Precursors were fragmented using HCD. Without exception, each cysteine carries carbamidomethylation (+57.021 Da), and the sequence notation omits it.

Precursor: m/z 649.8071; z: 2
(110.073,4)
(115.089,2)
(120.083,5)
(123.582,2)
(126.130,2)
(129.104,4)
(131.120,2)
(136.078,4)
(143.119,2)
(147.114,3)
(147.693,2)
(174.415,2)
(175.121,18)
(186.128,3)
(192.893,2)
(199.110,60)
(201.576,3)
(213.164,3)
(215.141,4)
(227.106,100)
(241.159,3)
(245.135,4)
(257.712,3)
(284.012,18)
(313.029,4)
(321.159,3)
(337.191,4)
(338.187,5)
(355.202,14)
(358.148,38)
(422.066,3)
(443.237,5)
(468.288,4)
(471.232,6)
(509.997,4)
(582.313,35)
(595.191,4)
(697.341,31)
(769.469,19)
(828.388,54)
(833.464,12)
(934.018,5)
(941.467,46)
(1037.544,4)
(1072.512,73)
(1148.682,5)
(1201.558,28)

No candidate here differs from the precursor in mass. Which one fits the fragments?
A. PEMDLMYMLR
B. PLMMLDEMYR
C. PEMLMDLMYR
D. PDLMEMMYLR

Answer: C
Compare the matched b and y ions: 8 for A, 3 for B, 11 for C and 3 for D.

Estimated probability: 99%
Ion assignments: y1 (175.121); y2 (338.187); y4 (582.313); y5 (697.341); y6 (828.388); y7 (941.467); y8 (1072.512); y9 (1201.558); b2 (227.106); b3 (358.148); b4 (471.232); y2-17 (321.159); a2 (199.110); a4 (443.237); internal-ML (245.135); immonium Y (136.078)